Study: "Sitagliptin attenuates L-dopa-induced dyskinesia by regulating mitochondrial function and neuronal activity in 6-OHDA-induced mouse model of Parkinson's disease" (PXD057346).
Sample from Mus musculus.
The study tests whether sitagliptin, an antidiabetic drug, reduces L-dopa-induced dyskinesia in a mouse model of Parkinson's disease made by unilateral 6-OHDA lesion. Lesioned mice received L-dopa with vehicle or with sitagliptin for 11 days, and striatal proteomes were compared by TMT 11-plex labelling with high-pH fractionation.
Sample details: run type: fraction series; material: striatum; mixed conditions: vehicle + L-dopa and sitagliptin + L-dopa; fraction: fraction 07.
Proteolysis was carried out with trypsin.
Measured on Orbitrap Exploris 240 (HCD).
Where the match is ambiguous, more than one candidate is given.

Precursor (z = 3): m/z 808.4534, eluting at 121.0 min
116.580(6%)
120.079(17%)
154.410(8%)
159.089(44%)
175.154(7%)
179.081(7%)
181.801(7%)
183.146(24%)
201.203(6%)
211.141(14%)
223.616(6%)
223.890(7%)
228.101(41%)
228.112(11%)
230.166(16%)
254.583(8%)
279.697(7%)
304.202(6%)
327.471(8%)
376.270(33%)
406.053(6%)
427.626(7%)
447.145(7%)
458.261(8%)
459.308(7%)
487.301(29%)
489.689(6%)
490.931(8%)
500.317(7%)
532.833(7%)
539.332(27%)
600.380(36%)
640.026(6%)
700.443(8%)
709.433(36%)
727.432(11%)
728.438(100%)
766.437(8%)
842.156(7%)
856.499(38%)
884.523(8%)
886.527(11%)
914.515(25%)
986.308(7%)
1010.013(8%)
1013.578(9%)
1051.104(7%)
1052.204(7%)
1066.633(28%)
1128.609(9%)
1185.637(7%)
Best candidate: [+229.1629]-SGLIQWVDGATPLFGLYK[+229.1629] - 0.99
Mass error: -11.6 ppm
Matched intensity: 67%
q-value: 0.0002
Organism: Mus musculus
Precursor neutral mass: 2422.338 Da
Peak assignments:
116.580(6%) <?>
120.079(17%) <F immonium>
154.410(8%) <?>
159.089(44%) <W immonium>
175.154(7%) <?>
179.081(7%) <?>
181.801(7%) <?>
183.146(24%) <int PL-CO>
201.203(6%) <?>
211.141(14%) <int PL>
223.616(6%) <?>
223.890(7%) <?>
228.101(41%) <?>
228.112(11%) <?>
230.166(16%) <tag ion>
254.583(8%) <?>
279.697(7%) <?>
304.202(6%) <?>
327.471(8%) <?>
376.270(33%) <y_1+>
406.053(6%) <?>
427.626(7%) <?>
447.145(7%) <?>
458.261(8%) <?>
459.308(7%) <a_3+>
487.301(29%) <b_3+>
489.689(6%) <?>
490.931(8%) <?>
500.317(7%) <?>
532.833(7%) <?>
539.332(27%) <y_2+>
600.380(36%) <b_4+>
640.026(6%) <?>
700.443(8%) <a_5+>
709.433(36%) <y_4+>
727.432(11%) <?>
728.438(100%) <b_5+>
766.437(8%) <?>
842.156(7%) <?>
856.499(38%) <y_5+>
884.523(8%) <?>
886.527(11%) <a_6+>
914.515(25%) <b_6+>
986.308(7%) <?>
1010.013(8%) <?>
1013.578(9%) <b_7+>
1051.104(7%) <?>
1052.204(7%) <?>
1066.633(28%) <y_7+>
1128.609(9%) <b_8+>
1185.637(7%) <b_9+>